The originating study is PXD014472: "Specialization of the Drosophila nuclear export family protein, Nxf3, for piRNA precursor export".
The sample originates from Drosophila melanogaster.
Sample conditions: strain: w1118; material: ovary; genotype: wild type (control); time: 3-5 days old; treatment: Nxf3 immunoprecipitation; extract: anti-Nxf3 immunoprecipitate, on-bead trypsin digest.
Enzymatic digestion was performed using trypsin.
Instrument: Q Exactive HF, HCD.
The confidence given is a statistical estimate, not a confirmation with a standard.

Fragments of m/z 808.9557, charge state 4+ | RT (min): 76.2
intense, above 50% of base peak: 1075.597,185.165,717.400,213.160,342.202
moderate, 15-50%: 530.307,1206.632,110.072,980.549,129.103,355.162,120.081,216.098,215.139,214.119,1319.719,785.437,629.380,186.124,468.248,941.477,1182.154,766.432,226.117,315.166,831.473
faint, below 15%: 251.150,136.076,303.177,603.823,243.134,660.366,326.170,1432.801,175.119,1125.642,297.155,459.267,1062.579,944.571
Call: LVELTNTVNVPQEIIHLIGSGPAAHVAGVAGR
Certainty: high, 90%
Modified residues: none | Elemental formula: C143H238N42O43 | Share of listed intensity explained: 84%
Ion assignments: 175.12 y1, 303.18 y3, 459.27 y5, 530.31 y6, 629.38 y7, 766.43 y8, 1062.58 y12, 1206.63 y14, 603.82 y14²⁺, 1319.72 y15, 660.37 y15²⁺, 1432.80 y16, 785.44 y17²⁺, 1075.60 y22²⁺, 717.40 y22³⁺, 1182.15 y24²⁺, 213.16 b2, 342.20 b3, 185.17 a2, 186.12 int. VN-CO, 214.12 int. VN, 215.14 int. LT, 216.10 int. TN, 226.12 int. PQ, 243.13 int. EL, 251.15 int. IH, 297.16 int. GPAA, 315.17 int. NTV, 355.16 int. PQE, 468.25 int. PQEI, 110.07 immonium H